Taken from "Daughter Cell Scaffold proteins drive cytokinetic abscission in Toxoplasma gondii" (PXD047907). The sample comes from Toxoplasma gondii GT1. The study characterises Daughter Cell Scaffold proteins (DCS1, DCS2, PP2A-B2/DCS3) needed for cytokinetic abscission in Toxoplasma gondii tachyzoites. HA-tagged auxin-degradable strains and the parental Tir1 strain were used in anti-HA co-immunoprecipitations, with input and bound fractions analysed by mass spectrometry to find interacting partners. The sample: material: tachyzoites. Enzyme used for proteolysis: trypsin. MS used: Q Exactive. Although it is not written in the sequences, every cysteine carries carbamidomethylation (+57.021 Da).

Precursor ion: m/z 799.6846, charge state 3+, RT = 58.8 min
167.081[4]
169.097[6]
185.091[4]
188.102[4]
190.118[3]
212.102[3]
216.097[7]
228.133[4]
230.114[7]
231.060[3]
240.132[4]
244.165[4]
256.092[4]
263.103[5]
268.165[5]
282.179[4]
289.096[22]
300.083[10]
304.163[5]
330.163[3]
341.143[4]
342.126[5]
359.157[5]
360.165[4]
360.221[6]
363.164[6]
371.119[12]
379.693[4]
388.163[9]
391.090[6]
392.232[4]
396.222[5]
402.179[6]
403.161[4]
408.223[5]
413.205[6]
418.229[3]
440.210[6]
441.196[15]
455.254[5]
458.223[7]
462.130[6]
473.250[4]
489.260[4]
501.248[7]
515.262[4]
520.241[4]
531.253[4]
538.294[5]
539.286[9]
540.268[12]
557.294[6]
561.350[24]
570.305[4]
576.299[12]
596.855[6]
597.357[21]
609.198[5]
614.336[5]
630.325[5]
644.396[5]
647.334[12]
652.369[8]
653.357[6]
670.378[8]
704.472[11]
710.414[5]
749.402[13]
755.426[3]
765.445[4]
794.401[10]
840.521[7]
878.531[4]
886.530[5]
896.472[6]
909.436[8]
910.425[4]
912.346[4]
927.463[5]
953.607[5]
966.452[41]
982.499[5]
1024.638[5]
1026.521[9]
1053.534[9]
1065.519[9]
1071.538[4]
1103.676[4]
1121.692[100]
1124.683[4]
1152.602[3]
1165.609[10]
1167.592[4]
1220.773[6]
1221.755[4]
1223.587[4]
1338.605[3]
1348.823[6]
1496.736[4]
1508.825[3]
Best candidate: DDCAFFGVFDGTVGDFASENVK
Assignment confidence: 0.99
Molecular formula: C106H149N25O37S; Error: +2.2 ppm; Protein match: Serine-threonine phosophatase 2C (PP2C) (TGGT1_231850, A0A125YZ63)
Ions assigned: y9 = 966.45; y5 = 576.30; y6 = 647.33; y7 = 794.40; y10 = 1065.52; y8 = 909.44; b3 = 391.09; b4 = 462.13; y3 = 360.22; b5 = 609.20; y12 = 1223.59; y4 = 489.26; b8 = 912.35; y13 = 1338.61; b2 = 231.06